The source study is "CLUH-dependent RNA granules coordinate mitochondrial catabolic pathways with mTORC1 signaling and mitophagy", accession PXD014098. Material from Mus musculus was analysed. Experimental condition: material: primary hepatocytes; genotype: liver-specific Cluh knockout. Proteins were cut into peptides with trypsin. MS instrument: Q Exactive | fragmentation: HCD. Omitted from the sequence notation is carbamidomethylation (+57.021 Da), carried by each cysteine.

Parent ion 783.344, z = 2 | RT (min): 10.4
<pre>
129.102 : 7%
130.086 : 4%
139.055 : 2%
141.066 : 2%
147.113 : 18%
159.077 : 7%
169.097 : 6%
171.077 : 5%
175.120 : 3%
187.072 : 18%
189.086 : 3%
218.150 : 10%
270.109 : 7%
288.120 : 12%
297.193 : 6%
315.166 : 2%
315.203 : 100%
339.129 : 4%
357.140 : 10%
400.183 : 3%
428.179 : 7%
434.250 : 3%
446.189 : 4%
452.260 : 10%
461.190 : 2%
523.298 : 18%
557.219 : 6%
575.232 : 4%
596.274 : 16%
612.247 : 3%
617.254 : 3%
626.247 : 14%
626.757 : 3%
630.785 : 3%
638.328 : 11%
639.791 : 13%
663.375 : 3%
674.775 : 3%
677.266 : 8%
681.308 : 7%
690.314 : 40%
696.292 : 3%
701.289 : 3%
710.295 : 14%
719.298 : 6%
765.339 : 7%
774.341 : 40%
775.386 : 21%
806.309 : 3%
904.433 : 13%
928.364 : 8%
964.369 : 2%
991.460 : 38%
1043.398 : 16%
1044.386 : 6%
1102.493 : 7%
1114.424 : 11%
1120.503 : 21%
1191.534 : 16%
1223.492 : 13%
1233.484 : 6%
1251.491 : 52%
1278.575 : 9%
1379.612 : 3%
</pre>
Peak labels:
  147.113 y1
  218.150 y2
  315.203 y3
  452.260 y4
  523.298 y5
  638.328 y6
  775.386 y7
  904.433 y8
  991.460 y9
  1120.503 y10
  1191.534 y11
  596.274 y11++
  1278.575 y12
  639.791 y12++
  1379.612 y13
  690.314 y13++
  187.072 b2
  288.120 b3
  446.189 b5
  575.232 b6
  928.364 b9
  1043.398 b10
  1114.424 b11
  1251.491 b12
  626.247 b12++
  674.775 b13++
  710.295 b14++
  129.102 y1-H2O
  130.086 y1-NH3
  297.193 y3-H2O
  434.250 y4-H2O
  1102.493 y10-H2O
  630.785 y12-H2O++
  681.308 y13-H2O++
  270.109 b3-H2O
  357.140 b4-H2O
  428.179 b5-H2O
  557.219 b6-H2O
  1233.484 b12-H2O
  701.289 b14-H2O++
  159.077 a2
  1223.492 a12
  774.341 p-H2O++
  169.097 int(PA)
  171.077 int(TS-H2O)
  189.086 int(TS)
  461.190 int(HDAH)
Peptide matches:
* GETSAESEHDAHPAK | 0.99
Modifications: none; Elemental formula: C63H96N20O27; Share of listed intensity explained: 91%; Cleavages seen: 13 of 14; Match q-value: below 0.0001; Species: Mus musculus; Neutral mass: 1564.673 Da; Stretches of unproven order: G1-E2